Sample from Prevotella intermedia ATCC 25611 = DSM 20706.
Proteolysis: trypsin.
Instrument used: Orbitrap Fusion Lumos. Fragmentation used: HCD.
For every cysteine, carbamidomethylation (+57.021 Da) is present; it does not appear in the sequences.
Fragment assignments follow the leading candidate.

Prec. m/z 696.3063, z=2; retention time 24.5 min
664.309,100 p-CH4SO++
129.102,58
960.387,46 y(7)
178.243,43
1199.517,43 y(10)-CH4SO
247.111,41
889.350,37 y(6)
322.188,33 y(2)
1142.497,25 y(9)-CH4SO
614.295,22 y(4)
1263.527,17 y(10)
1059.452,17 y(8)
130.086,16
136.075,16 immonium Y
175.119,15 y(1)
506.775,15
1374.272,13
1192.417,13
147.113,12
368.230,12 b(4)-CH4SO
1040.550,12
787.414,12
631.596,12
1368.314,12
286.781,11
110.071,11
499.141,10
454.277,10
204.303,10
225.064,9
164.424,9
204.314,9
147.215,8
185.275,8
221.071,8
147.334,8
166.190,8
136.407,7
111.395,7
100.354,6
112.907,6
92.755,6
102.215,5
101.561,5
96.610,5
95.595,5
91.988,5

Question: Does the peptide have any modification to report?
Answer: Yes. Modification entry: oxidation on M3.

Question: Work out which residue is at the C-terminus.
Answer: R, arginine.

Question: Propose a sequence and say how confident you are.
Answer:
* KGM[+15.9949]VACDYEFR (confidence 0.99)

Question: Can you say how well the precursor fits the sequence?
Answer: Theory gives m/z 696.3078; the error is then -2.1 ppm.

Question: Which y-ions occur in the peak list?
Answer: y1, y2, y4, y6, y7, y8 and y10.